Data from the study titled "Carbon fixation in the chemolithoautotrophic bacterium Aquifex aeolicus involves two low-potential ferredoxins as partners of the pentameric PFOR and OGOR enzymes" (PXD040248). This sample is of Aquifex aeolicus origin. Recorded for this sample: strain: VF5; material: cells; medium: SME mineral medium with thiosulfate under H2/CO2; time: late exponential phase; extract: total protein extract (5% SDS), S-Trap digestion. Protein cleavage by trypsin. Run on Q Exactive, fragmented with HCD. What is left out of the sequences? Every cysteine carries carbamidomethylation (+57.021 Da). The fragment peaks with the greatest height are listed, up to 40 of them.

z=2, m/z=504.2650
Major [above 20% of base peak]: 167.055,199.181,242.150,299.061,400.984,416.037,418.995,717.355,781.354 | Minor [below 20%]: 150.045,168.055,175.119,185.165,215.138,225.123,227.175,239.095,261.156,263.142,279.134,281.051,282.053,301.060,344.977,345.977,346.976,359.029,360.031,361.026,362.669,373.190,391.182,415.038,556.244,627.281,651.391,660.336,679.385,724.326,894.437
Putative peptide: LIGPADM(ox)FK (very strong)
Modifications: oxidation on M7; Precursor error: -0.3 ppm; Bond coverage: 5 of 8; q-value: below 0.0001; Observed mass: 1006.515 Da; Order taken from the database: D6-K9
Marked peaks: 199.181 = a2 | 227.175 = b2 | 362.669 = y6++ | 391.182 = y7++ | 556.244 = y4 | 627.281 = y5 | 660.336 = y6-CH4SO | 717.355 = y7-CH4SO | 724.326 = y6 | 781.354 = y7 | 894.437 = y8